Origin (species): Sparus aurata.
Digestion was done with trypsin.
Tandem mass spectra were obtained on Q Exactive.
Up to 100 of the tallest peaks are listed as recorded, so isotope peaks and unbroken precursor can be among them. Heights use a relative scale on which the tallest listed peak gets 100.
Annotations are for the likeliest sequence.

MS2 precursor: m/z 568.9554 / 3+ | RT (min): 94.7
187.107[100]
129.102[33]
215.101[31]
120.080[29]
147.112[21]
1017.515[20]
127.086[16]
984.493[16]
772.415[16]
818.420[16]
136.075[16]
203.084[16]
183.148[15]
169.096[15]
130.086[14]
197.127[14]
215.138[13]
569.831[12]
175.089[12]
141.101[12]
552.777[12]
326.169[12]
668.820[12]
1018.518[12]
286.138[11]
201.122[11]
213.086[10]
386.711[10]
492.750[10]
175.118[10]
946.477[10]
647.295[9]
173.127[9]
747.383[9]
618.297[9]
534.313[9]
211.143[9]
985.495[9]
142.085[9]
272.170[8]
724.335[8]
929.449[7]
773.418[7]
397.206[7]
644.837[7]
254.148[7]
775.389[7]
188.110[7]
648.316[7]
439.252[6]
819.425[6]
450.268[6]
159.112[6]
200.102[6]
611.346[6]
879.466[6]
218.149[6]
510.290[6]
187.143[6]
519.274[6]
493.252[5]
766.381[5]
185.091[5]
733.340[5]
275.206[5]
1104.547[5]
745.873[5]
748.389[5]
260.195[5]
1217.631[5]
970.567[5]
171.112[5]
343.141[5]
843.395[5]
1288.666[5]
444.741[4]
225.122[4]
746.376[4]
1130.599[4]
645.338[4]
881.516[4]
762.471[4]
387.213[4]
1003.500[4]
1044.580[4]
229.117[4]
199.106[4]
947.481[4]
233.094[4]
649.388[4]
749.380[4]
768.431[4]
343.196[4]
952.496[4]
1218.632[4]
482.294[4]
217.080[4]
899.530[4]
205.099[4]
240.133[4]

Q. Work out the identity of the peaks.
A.
| m/z | ion |
|---|---|
| 129.10 | y1-H2O |
| 130.09 | y1-NH3 |
| 147.11 | y1 |
| 187.11 | a2 |
| 188.11 | a2 M+1 |
| 215.10 | b2 |
| 275.21 | y2 |
| 286.14 | b3 |
| 343.20 | ASLA internal |
| 519.27 | y4 |
| 644.84 | y12++ |
| 645.34 | y12++ M+1 |
| 648.32 | y5 |
| 745.87 | y14++ |
| 746.38 | y14++ M+1 |
| 747.38 | y6 |
| 748.39 | y6 M+1 |
| 818.42 | y7 |
| 819.43 | y7 M+1 |
| 929.45 | y8-NH3 |
| 946.48 | y8 |
| 947.48 | y8 M+1 |
| 1017.52 | y9 |
| 1018.52 | y9 M+1 |
| 1130.60 | y10 |
| 1217.63 | y11 |
| 1218.63 | y11 M+1 |
| 1288.67 | y12 |

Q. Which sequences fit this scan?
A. DVAMASLAQAVEDEKK
Confidence in the match: 99%
Likely also present: APLDIPIPDPAKEEAK [z=3] - b2 169.10, y2 218.15, b4 397.21, b5 510.29, y7 772.42, y9 984.49